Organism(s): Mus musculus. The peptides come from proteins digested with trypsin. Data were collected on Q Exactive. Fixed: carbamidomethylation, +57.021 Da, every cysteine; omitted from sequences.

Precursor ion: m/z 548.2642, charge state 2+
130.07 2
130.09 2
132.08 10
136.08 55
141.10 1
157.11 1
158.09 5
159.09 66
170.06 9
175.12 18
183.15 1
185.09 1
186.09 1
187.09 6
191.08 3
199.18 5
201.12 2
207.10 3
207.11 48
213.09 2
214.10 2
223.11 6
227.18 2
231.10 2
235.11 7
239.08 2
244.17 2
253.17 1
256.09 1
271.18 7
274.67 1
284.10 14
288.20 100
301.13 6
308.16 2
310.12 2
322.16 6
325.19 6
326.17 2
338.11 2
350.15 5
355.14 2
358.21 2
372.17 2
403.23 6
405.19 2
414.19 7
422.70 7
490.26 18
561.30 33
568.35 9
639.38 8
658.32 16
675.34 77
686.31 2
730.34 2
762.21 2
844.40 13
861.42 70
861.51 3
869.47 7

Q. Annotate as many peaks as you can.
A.
ion	m/z
y1	175.12
y2	288.20
y3	403.23
y4	490.26
y5	561.30
y6	675.34
y7	861.42
b2	235.11
y1-H2O	157.11
y1-NH3	158.09
y2-NH3	271.18
y6-NH3	658.32
y7-NH3	844.40
y7-NH3(2+)	422.70
a2	207.11
NA internal	186.09
WN internal	301.13
YW-CO internal	322.16
YW internal	350.15
WNA internal	372.17
immonium Y	136.08
immonium W	159.09

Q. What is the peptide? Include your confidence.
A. AYWNASDLR
ID confidence: 99%
Alternative assignments: none

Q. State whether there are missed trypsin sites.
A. No, none.

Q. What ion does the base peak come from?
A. That's y2 at m/z 288.20, in other words the last 2 residues (LR), charge 1+.

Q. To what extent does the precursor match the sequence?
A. Calculated m/z 548.2645 implies an error of -0.6 ppm.

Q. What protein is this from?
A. Nebulin (Neb, A0A571BF58), residues 5981 to 5989.